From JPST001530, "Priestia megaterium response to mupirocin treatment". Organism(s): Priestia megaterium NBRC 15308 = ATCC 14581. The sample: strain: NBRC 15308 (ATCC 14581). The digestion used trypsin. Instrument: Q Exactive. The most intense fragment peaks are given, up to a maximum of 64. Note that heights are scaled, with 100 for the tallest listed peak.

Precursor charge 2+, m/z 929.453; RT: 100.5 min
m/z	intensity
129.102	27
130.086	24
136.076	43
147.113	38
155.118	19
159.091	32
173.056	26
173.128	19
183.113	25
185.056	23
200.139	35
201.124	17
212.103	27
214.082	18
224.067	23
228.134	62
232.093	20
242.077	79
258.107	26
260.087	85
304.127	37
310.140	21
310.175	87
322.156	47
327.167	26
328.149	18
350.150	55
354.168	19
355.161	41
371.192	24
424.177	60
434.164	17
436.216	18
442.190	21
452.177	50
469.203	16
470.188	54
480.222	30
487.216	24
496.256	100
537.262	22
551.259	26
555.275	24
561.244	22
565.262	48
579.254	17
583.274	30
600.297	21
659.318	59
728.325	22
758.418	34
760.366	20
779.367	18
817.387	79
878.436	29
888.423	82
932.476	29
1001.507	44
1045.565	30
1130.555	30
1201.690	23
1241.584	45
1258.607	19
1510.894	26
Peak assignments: y1 +K at 147.11 | y2 +Y at 310.18 | y3 +W at 496.26 | y4 +Y at 659.32 | y5 +T at 760.37 | y6 +G at 817.39 | y7 +A at 888.42 | y8 +I at 1001.51 | y9 +E at 1130.56 | y10 +Q at 1258.61 | b2 +DG at 173.06 | b3 +S at 260.09 | b5 +LN at 487.22 | b6 +I at 600.30 | y1-H2O at 129.10 | y1-NH3 at 130.09 | y10-NH3 at 1241.58 | b3-H2O at 242.08 | b4-H2O at 355.16 | b5-H2O at 469.20 | b5-NH3 at 470.19 | b6-NH3 at 583.27 | a3 at 232.09 | internal SL-CO at 173.13 | internal SL-H2O at 183.11 | internal LN-CO at 200.14 | internal SL at 201.12 | internal LN at 228.13 | internal QE at 258.11 | internal YW-CO at 322.16 | internal YW at 350.15 | internal IQE at 371.19 | imm(Y) at 136.08 | imm(W) at 159.09
Best match: DGSLNIQEIAGTYWYK 99%
Mods: none | Molecular formula: C85H124N20O27 | Monoisotopic mass: 1856.8945 Da | Intensity explained: 64% | Bonds covered: 13 of 15 | Neutral mass: 1856.891 Da